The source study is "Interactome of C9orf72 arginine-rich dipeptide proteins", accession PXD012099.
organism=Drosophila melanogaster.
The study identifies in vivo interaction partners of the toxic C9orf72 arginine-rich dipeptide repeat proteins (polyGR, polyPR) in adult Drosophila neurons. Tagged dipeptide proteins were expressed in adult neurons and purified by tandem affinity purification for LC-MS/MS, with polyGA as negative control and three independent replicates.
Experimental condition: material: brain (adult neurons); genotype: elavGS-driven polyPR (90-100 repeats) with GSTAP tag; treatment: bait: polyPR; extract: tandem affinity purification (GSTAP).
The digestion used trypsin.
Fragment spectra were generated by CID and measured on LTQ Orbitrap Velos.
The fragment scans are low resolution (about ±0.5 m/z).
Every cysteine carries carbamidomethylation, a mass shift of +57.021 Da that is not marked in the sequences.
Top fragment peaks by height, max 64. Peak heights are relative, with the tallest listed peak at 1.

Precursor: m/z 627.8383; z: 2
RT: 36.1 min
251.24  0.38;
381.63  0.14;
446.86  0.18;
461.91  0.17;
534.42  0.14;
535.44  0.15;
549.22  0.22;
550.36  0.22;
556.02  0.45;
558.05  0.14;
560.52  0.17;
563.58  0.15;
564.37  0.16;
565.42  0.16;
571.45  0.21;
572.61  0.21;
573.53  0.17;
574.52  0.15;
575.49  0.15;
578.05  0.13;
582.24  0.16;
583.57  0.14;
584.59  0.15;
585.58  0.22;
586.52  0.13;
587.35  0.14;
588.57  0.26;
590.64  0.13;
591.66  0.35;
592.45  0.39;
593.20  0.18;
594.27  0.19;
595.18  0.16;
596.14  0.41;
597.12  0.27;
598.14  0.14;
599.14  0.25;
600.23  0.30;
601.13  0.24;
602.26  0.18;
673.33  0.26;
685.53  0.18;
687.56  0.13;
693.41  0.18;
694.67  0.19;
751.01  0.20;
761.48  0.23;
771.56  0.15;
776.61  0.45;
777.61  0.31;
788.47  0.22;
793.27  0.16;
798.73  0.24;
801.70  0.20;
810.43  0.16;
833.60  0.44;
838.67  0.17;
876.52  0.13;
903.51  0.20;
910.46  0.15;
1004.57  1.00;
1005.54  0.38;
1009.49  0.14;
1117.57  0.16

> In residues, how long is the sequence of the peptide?
It contains 12 residues.

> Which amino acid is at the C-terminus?
Lysine, written K.

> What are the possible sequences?
#1 HLTDDAASVVVK (prob. 99%)

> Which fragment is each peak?
- y7, 673.33
- y8, 788.47
- y9, 903.51
- y10, 1004.57
- y11, 1117.57
- b2, 251.24
- b5, 582.24
- b9, 910.46
- b10, 1009.49
- b5-H2O, 564.37
- y10+i, 1005.54